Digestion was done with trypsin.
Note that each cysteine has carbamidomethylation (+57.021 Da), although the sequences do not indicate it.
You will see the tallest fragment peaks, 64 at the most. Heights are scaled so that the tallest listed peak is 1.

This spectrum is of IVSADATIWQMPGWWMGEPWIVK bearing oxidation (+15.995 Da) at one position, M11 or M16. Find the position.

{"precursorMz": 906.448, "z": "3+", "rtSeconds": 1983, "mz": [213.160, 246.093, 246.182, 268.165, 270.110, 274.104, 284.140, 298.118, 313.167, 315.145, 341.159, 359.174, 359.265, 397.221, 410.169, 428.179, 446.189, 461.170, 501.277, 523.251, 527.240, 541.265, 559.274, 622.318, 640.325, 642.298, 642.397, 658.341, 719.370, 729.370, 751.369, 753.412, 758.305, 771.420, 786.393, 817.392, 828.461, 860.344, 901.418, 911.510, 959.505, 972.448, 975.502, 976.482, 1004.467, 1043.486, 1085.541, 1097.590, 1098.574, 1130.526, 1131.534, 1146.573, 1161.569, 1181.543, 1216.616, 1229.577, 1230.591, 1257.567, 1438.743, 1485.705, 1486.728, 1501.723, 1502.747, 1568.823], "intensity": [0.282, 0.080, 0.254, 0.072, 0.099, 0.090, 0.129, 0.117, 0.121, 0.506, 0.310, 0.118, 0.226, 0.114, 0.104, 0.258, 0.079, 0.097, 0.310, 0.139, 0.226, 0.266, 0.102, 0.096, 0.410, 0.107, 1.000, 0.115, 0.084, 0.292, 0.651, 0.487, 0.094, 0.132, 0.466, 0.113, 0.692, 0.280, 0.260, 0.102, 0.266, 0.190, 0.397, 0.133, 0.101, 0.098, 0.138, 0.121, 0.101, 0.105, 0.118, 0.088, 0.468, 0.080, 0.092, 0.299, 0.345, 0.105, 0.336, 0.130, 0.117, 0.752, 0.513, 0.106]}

Localized to M16: IVSADATIWQMPGWWM(ox)GEPWIVK. y12++ at 751.369, y9+ at 1161.569 and y12+ at 1501.723 will fit M16 but will not fit M11.

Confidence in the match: 0.99
Ions assigned:
213.160	b2+
246.182	y2+
274.104	int(SAD)
284.140	int(PW)
315.145	int(WQ)
341.159	int(PGW)
359.265	y3+
397.221	int(PWI)
446.189	int(WQM)
527.240	int(PGWW)
640.325	b7-H2O+
642.397	y5+
658.341	b7+
719.370	y12-CH4SO++
751.369	y12++
753.412	b8-H2O+
771.420	b8+
828.461	y7+
975.502	y8+
1161.569	y9+
1216.616	b11+
1501.723	y12+